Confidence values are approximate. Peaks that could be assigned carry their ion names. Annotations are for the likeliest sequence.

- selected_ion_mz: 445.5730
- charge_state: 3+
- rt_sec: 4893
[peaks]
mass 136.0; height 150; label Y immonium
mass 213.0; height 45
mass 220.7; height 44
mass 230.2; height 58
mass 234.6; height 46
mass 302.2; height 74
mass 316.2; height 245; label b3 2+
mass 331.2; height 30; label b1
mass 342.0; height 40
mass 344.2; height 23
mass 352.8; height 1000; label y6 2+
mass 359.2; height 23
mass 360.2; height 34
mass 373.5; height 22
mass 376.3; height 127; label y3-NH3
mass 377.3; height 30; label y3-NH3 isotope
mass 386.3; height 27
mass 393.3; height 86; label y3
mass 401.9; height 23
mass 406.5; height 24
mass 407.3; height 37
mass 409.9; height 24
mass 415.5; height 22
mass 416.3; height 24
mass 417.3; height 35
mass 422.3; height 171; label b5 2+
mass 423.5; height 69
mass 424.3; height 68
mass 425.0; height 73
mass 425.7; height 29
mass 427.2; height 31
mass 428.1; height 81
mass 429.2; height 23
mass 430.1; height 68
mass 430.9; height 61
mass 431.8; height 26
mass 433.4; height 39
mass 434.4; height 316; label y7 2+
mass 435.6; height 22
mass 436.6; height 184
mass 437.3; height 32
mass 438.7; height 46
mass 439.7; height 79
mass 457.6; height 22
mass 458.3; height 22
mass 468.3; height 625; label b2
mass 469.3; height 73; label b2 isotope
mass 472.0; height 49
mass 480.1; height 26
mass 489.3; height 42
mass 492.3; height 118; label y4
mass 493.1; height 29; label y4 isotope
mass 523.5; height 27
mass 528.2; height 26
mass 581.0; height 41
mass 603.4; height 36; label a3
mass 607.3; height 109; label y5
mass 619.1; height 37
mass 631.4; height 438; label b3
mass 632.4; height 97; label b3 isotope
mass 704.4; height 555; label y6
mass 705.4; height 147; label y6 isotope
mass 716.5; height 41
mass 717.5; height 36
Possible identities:
1) [TMT6plex]-THYPDVFAR [fairly high, 95%]
Chemical formula: C59[13C]4H92N15[15N]O16
Theoretical neutral mass: 1333.6982 Da
Explained intensity: 69%
Measured neutral mass: 1333.697 Da

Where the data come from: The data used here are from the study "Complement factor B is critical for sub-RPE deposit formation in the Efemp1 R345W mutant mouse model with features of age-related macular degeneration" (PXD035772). Sample species: Mus musculus. The protease used was trypsin. These are CID spectra acquired on Orbitrap Fusion Lumos. Expect fragment mass errors of up to 0.5 m/z.